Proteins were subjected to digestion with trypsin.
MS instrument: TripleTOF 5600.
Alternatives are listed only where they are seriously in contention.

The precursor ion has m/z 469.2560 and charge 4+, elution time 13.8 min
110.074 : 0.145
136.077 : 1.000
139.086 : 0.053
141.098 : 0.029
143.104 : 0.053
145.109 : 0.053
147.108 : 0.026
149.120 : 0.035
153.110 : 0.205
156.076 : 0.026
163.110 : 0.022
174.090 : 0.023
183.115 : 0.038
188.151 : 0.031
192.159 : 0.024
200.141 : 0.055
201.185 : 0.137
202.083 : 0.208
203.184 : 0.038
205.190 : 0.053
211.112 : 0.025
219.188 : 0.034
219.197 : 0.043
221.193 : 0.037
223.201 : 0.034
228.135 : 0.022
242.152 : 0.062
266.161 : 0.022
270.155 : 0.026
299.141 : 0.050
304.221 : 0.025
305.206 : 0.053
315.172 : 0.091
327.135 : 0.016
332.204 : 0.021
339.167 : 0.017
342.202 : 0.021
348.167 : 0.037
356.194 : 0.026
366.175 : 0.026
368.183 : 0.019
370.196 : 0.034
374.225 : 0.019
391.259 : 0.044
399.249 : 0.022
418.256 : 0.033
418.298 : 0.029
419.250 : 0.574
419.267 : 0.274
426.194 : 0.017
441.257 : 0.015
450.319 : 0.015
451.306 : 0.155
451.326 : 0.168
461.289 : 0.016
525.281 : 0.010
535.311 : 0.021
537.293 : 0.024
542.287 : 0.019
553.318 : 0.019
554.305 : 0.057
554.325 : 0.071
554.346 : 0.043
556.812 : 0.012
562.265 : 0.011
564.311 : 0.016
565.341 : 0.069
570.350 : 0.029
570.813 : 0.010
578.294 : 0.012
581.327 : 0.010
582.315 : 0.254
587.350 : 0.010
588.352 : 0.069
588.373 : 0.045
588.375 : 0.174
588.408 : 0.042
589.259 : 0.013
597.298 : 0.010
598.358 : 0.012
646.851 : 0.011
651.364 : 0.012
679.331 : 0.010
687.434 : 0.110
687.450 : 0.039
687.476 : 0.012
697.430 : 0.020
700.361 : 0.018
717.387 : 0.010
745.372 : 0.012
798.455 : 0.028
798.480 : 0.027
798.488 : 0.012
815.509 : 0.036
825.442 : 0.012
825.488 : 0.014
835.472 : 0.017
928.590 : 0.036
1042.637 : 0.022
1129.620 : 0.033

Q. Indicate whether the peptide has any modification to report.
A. Yes. Present: an iTRAQ 8-plex tag on the N-terminus and an iTRAQ 8-plex tag on K10.

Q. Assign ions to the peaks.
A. 451.326 -> y1, 588.375 -> y2, 687.450 -> y3, 815.509 -> y4, 928.590 -> y5, 1042.637 -> y6, 565.341 -> y7++, 419.250 -> b1, 582.315 -> b2, 745.372 -> b3, 798.480 -> y4-NH3, 556.812 -> y7-NH3++, 564.311 -> b2-H2O, 391.259 -> a1, 554.325 -> a2, 717.387 -> a3, 200.141 -> NL-CO internal, 202.083 -> SN internal, 228.135 -> NL internal, 242.152 -> LQ internal, 299.141 -> YY-CO internal, 327.135 -> YY internal, 356.194 -> NLQ internal, 110.074 -> H immonium, 136.077 -> Y immonium

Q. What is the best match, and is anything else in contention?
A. [iTRAQ8plex]-NYYSNLQVHK[iTRAQ8plex] [99%]

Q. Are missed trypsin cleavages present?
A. It has none.

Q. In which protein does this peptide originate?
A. peroxidase (Ahy_A04g020868, A0A445DIV1), residues 258 to 267.

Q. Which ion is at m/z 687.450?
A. The peak at m/z 687.450 is assigned to y3, which represents the last 3 residues (VHK), charge 1+.